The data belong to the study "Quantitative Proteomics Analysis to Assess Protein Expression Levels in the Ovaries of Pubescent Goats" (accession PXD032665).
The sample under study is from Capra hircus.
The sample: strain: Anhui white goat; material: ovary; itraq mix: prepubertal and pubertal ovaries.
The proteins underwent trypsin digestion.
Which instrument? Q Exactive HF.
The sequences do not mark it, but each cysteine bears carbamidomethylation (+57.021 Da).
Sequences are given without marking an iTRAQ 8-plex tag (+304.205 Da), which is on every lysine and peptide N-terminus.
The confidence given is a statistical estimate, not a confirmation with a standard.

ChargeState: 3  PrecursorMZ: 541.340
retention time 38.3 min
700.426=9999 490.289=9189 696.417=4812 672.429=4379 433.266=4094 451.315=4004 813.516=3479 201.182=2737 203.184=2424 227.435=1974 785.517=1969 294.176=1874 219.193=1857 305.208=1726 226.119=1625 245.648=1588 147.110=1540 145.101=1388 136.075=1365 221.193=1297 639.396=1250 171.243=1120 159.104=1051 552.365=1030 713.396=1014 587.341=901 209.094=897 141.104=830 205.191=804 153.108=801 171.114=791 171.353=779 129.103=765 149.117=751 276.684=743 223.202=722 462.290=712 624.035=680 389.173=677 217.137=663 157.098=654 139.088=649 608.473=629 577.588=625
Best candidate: QGPLLIGSTK (confidence 0.99)
Mods: only the fixed ones; Formula: C59[13C]14H128N18[15N]2O20; Calculated mass: 1621.0024 Da; Bond coverage: 9 of 9; Precursor neutral mass: 1620.998 Da
What each peak is: 451.32 = y1 +K, 552.37 = y2 +T, 276.68 = y2^2, 639.40 = y3 +S, 696.42 = y4 +G, 433.27 = b1 +Q, 490.29 = b2 +G, 587.34 = b3 +P, 700.43 = b4 +L, 813.52 = b5 +L, 462.29 = a2, 672.43 = a4, 785.52 = a5, 305.21 = tag ion